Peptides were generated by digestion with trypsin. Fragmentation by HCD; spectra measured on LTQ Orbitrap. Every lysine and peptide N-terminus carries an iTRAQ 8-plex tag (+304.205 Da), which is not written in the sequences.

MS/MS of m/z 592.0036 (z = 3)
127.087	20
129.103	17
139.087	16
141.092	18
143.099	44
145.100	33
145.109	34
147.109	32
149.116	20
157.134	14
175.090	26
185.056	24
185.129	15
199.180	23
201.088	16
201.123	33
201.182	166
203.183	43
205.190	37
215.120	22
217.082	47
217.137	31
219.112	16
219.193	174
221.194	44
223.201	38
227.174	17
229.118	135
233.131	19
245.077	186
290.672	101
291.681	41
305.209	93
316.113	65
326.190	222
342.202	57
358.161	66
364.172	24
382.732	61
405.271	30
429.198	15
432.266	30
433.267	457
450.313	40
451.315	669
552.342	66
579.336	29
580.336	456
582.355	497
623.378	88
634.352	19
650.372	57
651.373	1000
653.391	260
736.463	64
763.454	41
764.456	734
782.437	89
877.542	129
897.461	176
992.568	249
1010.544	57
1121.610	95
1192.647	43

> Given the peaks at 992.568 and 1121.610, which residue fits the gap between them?
It works out to 129.042, which fits glutamate (E) (residue mass 129.043).

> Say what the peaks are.
157.134,int. AI-CO
185.129,int. AI
199.180,int. IL-CO
201.088,int. EA
201.123,int. LD-CO
217.082,int. DE-CO
219.112,int. FA
227.174,int. IL
229.118,int. LD
245.077,int. DE
291.681,y2++
305.209,cleaved tag
316.113,int. DEA
342.202,int. ILD
358.161,int. LDE
405.271,a1
429.198,int. LDEA
433.267,b1
451.315,y1
552.342,a2
580.336,b2
582.355,y2
623.378,a3
634.352,b3-NH3
651.373,b3
653.391,y3
736.463,a4
764.456,b4
782.437,y4
877.542,b5
897.461,y5
992.568,b6
1010.544,y6
1121.610,b7
1192.647,b8

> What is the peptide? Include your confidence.
QFAILDEAMK (prob. 0.99)

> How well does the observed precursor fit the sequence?
m/z calculated: 592.0058. Resulting error: -3.7 ppm.